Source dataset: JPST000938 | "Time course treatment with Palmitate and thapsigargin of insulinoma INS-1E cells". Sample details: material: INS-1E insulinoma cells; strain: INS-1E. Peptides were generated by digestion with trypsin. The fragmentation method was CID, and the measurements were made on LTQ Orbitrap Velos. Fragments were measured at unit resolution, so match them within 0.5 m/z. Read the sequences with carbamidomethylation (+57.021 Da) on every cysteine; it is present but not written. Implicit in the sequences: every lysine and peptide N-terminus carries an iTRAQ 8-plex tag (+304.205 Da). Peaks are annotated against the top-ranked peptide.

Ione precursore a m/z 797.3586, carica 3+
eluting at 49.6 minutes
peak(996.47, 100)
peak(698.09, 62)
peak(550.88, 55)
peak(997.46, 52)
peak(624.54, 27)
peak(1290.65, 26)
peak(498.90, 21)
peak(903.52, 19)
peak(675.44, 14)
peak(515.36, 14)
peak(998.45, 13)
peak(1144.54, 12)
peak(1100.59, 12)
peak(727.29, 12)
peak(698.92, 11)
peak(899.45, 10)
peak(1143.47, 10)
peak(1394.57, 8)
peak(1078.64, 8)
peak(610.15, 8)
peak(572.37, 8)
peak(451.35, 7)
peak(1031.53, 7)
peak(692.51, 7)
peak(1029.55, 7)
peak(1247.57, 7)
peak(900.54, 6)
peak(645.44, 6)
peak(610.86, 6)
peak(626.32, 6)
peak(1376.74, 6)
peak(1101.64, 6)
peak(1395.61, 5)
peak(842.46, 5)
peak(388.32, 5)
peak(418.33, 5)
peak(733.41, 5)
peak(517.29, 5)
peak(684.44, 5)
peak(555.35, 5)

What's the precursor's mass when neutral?
2389.054 Da, i.e. (m/z − 1.00728) × 3.

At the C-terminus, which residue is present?
Residue: arginine (R).

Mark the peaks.
- b1, 418.33
- y8 2+, 498.90
- b6 2+, 515.36
- b7 2+, 550.88
- b2, 555.35
- y9 2+, 572.37
- b8 2+, 624.54
- y4, 626.32
- b3, 684.44
- b9 2+, 698.09
- y5, 727.29
- y6, 842.46
- y7, 899.45
- b5, 900.54
- y8, 996.47
- y8 13C, 997.46
- b6, 1029.55
- b7, 1100.59
- b7 13C, 1101.64
- y9, 1143.47
- b8, 1247.57
- y10, 1290.65
- b9-H2O, 1376.74
- b9, 1394.57
- b9 13C, 1395.61

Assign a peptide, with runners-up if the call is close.
LHESEEAFM[+15.9949]PGDTCQYR
Probability correct: 0.99
Alternative assignments: n/a